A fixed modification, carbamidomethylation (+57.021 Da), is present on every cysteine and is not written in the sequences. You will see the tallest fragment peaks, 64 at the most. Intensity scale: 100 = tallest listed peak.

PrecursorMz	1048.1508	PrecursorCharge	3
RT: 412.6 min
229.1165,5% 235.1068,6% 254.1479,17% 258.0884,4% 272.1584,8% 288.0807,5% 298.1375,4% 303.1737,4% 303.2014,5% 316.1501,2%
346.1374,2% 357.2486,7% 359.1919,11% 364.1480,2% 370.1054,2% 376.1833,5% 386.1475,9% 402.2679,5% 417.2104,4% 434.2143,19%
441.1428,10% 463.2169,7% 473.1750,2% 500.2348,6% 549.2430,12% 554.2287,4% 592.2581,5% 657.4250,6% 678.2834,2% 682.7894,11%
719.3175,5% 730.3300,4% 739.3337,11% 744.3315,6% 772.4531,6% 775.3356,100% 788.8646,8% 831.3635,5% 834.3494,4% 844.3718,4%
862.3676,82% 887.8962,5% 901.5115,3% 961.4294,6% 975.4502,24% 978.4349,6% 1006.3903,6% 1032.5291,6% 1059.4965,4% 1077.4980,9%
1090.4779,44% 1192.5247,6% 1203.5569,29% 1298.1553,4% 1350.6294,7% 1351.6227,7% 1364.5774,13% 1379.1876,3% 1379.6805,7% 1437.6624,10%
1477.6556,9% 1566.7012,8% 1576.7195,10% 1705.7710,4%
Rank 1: KTEPCQSFVDGDLVESFLDLSPEDMQR
Reliability: very high, 99%
PTMs: only the fixed ones
Molecular formula: C134H208N34O49S2
Calculated mass: 3141.4271 Da
Precursor error: +1.1 ppm
Intensity explained: 81%
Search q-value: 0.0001
Protein: DNA damage-binding protein 1 (TRIADDRAFT_18324, B3RLC6)
Residues: 1076-1102
Measured neutral mass: 3141.431 Da
Peak assignments: 229.1165 DL internal; 235.1068 SF internal; 258.0884 PC internal; 288.0807 DGD internal; 298.1375 VES-H2O internal; 303.1737 y2; 316.1501 VES internal; 346.1374 ESF-H2O internal; 359.1919 b3; 364.1480 ESF internal; 376.1833 FLD internal; 386.1475 PCQ internal; 434.2143 y3; 463.2169 VESF internal; 549.2430 y4; 678.2834 y5; 682.7894 b12^2+; 719.3175 PCQSFV internal; 730.3300 b13-H2O^2+; 739.3337 b13^2+; 744.3315 b6; 775.3356 y6; 788.8646 b14^2+; 831.3635 b7; 862.3676 y7; 887.8962 b16-H2O^2+; 961.4294 b17-H2O^2+; 975.4502 y8; 978.4349 b8; 1059.4965 b9-H2O; 1077.4980 b9; 1090.4779 y9; 1192.5247 b10; 1203.5569 y10; 1350.6294 y11; 1351.6227 y11 isotope; 1364.5774 b12; 1437.6624 y12; 1477.6556 b13; 1566.7012 y13; 1576.7195 b14; 1705.7710 b15
Apparently also in the isolation window: LSAIYGGTYMLDKPIEELVM[+15.9949]ENGVVVGVK (3+), giving 272.1584 b3; 303.2014 y3; 402.2679 y4; 657.4250 y7

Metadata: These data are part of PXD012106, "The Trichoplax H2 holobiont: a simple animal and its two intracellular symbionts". The sample under study is from Trichoplax sp. H2. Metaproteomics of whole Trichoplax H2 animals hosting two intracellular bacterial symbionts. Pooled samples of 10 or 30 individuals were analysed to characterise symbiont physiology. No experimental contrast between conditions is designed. Sample details: material: whole animals. Protein cleavage by trypsin. Spectra were acquired by HCD fragmentation; the instrument was Q Exactive.